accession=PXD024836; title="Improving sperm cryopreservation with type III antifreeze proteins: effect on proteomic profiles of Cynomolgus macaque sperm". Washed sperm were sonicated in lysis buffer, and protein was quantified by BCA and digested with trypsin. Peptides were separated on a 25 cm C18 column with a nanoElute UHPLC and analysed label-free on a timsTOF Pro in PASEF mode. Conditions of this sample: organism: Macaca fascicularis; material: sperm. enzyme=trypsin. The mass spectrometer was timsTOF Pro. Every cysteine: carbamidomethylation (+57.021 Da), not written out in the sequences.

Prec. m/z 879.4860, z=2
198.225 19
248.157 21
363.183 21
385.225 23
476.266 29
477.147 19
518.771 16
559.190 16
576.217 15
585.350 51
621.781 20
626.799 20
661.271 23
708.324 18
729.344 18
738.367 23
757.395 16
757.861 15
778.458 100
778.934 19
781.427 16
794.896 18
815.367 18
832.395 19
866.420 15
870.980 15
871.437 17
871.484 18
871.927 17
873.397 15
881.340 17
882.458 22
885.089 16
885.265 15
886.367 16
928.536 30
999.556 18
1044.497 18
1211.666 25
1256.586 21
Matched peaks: y2 248.157, y3 363.183, y4 476.266, y14^2 778.458, b11 1211.666, parent-17^2 870.980, parent-17^2 M+1 871.484
Possible sequences:
1. SDPILYRPVAVALDTK (moderate, 70%)
2. none of these (very weak, 30%)